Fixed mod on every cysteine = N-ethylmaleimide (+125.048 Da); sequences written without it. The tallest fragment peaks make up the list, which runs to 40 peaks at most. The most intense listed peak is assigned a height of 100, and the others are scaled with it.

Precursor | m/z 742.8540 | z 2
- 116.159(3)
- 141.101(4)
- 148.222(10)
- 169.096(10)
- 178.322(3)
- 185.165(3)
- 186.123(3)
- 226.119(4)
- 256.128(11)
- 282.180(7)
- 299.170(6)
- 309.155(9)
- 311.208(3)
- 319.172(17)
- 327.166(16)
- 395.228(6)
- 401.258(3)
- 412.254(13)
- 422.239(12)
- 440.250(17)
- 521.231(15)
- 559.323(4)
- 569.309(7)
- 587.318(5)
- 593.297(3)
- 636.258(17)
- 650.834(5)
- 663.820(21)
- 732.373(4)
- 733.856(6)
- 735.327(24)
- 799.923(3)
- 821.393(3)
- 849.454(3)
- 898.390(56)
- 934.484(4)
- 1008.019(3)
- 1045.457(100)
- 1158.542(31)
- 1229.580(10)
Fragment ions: 319.172: y3; 521.231: y5; 636.258: y6; 735.327: y7; 898.390: y8; 1045.457: y9; 1158.542: y10; 1229.580: y11; 663.820: y12^2; 256.128: b3; 327.166: b4; 440.250: b5; 587.318: b6; 849.454: b8; 309.155: b4-18; 422.239: b5-18; 569.309: b6-18; 732.373: b7-18; 299.170: a4; 412.254: a5; 559.323: a6; 733.856: precursor-18^2; 141.101: internal-PA-28; 169.096: internal-PA; 226.119: internal-GPA; 282.180: internal-PAL
Peptide call: TGPALFYVDSDGSR (confidence 0.99)
Molecular formula: C65H97N17O23
Intensity explained: 89%
Backbone bonds with an ion: 9 of 13
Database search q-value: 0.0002

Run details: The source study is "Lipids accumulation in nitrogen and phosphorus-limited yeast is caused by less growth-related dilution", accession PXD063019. Species in the dataset: Yarrowia lipolytica and Rhodotorula toruloides. Sample details: strain: IFO0880; material: cells; method: label-free data-dependent acquisition, Orbitrap Fusion Lumos. Digested with trypsin. Fragmentation technique: HCD.